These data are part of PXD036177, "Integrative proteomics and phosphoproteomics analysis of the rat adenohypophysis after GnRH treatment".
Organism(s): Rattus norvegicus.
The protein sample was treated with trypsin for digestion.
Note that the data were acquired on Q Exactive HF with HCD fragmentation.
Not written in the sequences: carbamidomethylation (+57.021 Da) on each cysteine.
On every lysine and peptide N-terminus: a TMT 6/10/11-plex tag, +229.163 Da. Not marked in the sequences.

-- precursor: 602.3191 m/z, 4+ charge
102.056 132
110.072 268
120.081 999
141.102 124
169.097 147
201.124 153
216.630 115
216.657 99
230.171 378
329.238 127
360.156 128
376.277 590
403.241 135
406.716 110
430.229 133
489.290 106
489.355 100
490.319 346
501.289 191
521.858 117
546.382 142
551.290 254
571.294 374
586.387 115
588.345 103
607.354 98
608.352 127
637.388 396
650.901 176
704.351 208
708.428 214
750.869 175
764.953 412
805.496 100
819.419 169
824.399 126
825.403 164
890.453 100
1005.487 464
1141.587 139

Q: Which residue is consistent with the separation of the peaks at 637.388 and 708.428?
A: Gap 71.040: alanine (A), residue mass 71.037.

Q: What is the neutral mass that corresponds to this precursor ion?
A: 2405.247 Da [(m/z − 1.00728) × 4].

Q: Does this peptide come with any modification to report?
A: Negative.

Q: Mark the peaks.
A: 376.277 [y1 +K], 490.319 [y2 +N], 637.388 [y3 +F], 708.428 [y4 +A], 403.241 [y5++ +P], 406.716 [b5++], 1141.587 [b8 +LTD], 571.294 [b8++], 750.869 [b11++ +PFD], 141.102 [internal-PA-CO], 169.097 [internal-PA], 360.156 [internal-DPF], 110.072 [H immonium], 120.081 [F immonium], 230.171 [intact tag]

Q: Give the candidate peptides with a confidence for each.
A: PNFSHLTDPFDTPAFNK
Match probability: 99%

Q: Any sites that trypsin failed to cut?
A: Missed cleavages: none.